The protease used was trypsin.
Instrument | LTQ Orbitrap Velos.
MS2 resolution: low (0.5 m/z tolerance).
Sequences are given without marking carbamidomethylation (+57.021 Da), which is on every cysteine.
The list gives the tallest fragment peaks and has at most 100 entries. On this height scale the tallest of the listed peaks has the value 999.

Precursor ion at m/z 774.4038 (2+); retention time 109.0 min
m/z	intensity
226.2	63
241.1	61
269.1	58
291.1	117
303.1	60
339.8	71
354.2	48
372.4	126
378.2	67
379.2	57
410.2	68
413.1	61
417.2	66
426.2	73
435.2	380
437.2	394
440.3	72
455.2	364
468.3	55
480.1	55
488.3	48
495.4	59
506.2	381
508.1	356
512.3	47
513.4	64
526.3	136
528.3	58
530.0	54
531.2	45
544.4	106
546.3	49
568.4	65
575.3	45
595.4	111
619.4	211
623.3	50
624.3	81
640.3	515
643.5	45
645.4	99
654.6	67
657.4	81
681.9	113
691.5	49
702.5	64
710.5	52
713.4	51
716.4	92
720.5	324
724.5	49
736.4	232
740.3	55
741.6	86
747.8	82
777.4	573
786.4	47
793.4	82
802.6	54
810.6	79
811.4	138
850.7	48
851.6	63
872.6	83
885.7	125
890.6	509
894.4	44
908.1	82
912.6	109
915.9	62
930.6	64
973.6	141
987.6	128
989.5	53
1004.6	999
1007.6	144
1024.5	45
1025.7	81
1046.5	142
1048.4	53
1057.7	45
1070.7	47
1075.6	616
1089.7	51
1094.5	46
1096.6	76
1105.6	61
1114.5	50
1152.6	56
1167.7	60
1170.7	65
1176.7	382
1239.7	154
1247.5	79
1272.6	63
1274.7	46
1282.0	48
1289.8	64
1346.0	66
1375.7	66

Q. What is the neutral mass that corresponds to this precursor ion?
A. 1546.793 Da [(m/z − 1.00728) × 2].

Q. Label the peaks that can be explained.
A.
291.1  y3
378.2  y4
435.2  y5
506.2  y6
619.4  y7
720.5  y8
777.4  y9
890.6  y10
1004.6  y11
1075.6  y12
1176.7  y13
1289.8  y14
645.4  y14^2+
544.4  b5
1170.7  b12
417.2  y5-18
488.3  y6-18
702.5  y8-18
872.6  y10-18
987.6  y11-17
1057.7  y12-18
241.1  b2-18
354.2  b3-18
455.2  b4-18
526.3  b5-18
640.3  b6-18
811.4  b8-17
912.6  b9-17
1096.6  b11-17
1152.6  b12-18
1239.7  b13-18

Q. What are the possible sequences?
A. EELTANLGTIAGSGSK
P(correct): 0.99
Runners-up: none

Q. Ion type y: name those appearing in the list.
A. y3, y4, y5, y6, y7, y8, y9, y10, y11, y12, y13 and y14.

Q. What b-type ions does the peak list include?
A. b5 and b12.